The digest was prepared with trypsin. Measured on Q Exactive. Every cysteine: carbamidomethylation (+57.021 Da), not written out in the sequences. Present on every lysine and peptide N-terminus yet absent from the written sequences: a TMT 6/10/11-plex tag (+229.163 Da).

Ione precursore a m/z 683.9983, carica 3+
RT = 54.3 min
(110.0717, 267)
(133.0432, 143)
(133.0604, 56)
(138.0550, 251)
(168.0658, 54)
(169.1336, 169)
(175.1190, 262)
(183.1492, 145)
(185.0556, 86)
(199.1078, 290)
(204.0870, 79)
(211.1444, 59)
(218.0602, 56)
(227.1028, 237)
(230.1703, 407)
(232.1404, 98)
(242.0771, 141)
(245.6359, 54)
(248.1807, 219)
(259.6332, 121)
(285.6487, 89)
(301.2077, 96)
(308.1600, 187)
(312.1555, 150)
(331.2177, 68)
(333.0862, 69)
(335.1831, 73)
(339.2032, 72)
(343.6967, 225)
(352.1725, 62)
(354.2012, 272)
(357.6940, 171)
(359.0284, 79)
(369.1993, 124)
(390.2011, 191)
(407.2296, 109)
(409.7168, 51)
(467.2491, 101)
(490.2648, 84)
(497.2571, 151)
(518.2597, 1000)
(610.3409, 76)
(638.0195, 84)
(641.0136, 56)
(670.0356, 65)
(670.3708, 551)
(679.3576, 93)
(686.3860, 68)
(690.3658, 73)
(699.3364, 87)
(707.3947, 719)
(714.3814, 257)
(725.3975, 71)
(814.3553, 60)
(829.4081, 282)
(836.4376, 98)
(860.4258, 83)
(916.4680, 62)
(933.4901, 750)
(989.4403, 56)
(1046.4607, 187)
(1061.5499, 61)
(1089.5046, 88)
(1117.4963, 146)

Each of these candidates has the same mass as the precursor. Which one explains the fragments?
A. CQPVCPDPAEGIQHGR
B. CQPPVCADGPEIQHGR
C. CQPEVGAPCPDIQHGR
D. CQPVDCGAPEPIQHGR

D, i.e. CQPVDCGAPEPIQHGR. Count of matched b and y ions: 8 for A, 8 for B, 7 for C and 18 for D.

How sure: 0.99
Matched peaks:
b2: 518.2597
y8: 933.4901
y6: 707.3947
cleaved tag: 230.1703
internal-PE-CO: 199.1078
b5: 829.4081
y6^2: 354.2012
H immonium: 110.0717
y1: 175.1190
b4: 714.3814
internal-PE: 227.1028
b1: 390.2011
b7: 1046.4607
y4: 497.2571
internal-PVD: 312.1555
b8: 1117.4963
internal-PI-CO: 183.1492
C(cam) immonium: 133.0432
y3: 369.1993
y8^2: 467.2491
y2: 232.1404
y7: 836.4376
a8: 1089.5046
a2: 490.2648
y5: 610.3409
y6-NH3: 690.3658
internal-PIQ: 339.2032
internal-DCG: 333.0862
a4: 686.3860
y8-NH3: 916.4680
y3-NH3: 352.1725
y10: 1061.5499
internal-PI: 211.1444
b6: 989.4403
internal-CG: 218.0602
y7-H2O^2: 409.7168